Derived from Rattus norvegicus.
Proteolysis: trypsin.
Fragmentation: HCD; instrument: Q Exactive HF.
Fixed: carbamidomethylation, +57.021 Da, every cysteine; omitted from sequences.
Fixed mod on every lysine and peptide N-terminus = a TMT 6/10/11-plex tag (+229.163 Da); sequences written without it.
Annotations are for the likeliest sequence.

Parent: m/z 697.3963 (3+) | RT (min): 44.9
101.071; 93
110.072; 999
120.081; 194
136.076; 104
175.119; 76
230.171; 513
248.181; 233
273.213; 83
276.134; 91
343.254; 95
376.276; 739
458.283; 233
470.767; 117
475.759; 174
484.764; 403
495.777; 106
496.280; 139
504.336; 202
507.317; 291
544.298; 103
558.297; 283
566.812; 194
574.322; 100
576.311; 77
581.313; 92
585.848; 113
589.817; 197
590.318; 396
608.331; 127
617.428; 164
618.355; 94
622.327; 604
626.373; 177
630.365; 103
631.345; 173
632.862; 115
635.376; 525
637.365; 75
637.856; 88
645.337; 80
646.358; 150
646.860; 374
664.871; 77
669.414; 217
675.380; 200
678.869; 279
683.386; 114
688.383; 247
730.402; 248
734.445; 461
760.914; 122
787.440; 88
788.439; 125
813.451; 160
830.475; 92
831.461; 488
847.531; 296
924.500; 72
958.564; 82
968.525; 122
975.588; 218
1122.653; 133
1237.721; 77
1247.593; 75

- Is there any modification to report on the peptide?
  No, nothing to report.

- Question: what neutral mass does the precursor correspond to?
  Applying (m/z − 1.00728) × 3 yields 2089.167 Da.

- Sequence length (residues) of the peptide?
  The peptide has 14 residues.

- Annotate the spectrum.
  101.071 (Q immonium), 110.072 (H immonium), 120.081 (F immonium), 230.171 (whole tag), 276.134 (internal-FQ), 376.276 (y1), 475.759 (b7-H2O++), 484.764 (b7++), 507.317 (y2), 558.297 (b8++), 574.322 (b3), 618.355 (y3-NH3), 622.327 (b9++), 630.365 (y8++), 631.345 (b4), 635.376 (y3), 678.869 (b10++), 734.445 (y4), 813.451 (b6-H2O), 831.461 (b6), 847.531 (y5), 958.564 (y6-NH3), 968.525 (b7), 975.588 (y6), 1122.653 (y7)

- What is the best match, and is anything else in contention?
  {"CAIGVTHFQLVQMK": "99%"}

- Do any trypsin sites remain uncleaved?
  No.

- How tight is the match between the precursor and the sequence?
  Calculated m/z: 697.3933; error: +4.2 ppm.